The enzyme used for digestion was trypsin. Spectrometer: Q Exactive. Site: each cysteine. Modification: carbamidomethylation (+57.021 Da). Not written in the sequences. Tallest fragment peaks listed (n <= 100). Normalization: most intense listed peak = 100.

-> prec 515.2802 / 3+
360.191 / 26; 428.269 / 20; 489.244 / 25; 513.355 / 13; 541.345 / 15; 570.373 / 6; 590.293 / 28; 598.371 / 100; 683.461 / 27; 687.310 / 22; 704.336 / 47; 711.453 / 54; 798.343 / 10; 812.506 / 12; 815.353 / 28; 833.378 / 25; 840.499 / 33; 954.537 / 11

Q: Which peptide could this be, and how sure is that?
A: {"RLASIGLENTEANR": "secure"}

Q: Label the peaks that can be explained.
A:
ion	m/z
b4	428.269
y4	489.244
a5	513.355
b5	541.345
a6	570.373
y5	590.293
b6	598.371
a7	683.461
y6-NH3	687.310
y6	704.336
b7	711.453
a8	812.506
y7	833.378
b8	840.499
b9	954.537

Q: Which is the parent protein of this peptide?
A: Fructose-bisphosphate aldolase 1, chloroplastic (FBA1, Q9SJU4), residues 83 to 96 (shared; other genes: 1).

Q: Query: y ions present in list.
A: y4, y5, y6 and y7.

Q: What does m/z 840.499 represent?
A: At m/z 840.499: b8, corresponding to the first 8 residues (RLASIGLE), charge 1+.